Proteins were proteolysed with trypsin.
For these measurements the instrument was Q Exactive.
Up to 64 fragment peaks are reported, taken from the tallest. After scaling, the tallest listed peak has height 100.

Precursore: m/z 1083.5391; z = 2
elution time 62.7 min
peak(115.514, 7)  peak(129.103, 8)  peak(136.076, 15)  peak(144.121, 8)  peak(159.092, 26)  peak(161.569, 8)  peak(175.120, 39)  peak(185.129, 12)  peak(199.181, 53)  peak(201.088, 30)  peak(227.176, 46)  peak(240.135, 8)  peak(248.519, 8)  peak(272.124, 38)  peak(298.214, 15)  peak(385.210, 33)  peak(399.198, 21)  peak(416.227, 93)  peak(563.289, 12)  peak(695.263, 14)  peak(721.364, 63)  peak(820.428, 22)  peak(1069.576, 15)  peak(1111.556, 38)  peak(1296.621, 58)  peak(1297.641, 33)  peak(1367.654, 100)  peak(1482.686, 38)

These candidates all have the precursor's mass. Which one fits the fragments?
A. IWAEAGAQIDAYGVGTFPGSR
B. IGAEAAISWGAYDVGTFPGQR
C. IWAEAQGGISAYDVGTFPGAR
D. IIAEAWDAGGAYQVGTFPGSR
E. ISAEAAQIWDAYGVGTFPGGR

D fits best. Ion matches (b and y): 6 for A, 1 for B, 1 for C, 11 for D and 1 for E.

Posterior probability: 0.99
Annotation: 136.076 is imm(Y); 159.092 is imm(W); 175.120 is y1; 185.129 is int(IA); 199.181 is a2; 201.088 is int(AE); 227.176 is b2; 272.124 is int(AEA); 298.214 is b3; 385.210 is int(IAEA); 399.198 is y4-NH3; 416.227 is y4; 563.289 is y5; 721.364 is y7; 820.428 is y8; 1111.556 is y10; 1296.621 is y13; 1367.654 is y14; 1482.686 is y15